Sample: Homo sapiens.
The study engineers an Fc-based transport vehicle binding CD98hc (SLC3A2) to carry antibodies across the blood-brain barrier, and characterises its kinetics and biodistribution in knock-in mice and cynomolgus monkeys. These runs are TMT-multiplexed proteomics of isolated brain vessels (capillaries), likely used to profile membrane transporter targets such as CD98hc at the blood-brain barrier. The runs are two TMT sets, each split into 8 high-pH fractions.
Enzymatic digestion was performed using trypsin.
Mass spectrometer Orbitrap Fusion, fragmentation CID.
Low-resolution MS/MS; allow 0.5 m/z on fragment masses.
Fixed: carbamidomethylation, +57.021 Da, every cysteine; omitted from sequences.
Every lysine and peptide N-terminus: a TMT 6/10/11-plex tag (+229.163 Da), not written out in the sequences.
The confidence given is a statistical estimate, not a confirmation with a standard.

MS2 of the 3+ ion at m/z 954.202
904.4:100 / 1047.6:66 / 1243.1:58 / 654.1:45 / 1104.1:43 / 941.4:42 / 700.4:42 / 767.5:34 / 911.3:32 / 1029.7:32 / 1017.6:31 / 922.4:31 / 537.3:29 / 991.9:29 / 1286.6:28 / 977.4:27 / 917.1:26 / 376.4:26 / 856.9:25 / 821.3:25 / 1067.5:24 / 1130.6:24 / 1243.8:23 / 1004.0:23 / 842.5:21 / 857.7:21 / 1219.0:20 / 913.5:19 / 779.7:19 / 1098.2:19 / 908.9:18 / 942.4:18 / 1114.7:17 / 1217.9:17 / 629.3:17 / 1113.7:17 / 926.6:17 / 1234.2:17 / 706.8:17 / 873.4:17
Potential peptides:
#1 AISQAPYLGGVGSAGTALLHIYDK	90%
Modified residues: only the fixed ones | Calculated mass: 2859.5900 Da | Matched intensity: 50% | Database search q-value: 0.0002 | Protein: von Willebrand factor A domain-containing protein 2 (VWA2, Q5GFL6) | Order not fixed by the main ion series: A1-Q4, P6-L8, G9-V11, G12-L18, Y22-D23
Matched peaks: {"y1": 376.4, "y4": 767.5, "y5": 904.4, "y6": 1017.6, "b4": 629.3, "b5": 700.4, "b8^2": 537.3, "b11": 1286.6, "b18^2": 922.4, "b20^2": 1047.6, "b21^2": 1104.1, "b23^2": 1243.1, "b18-H2O^2": 913.5, "b23-H2O^2": 1234.2, "y7-NH3 or b9-NH3": 1113.7, "y7 or b9": 1130.6}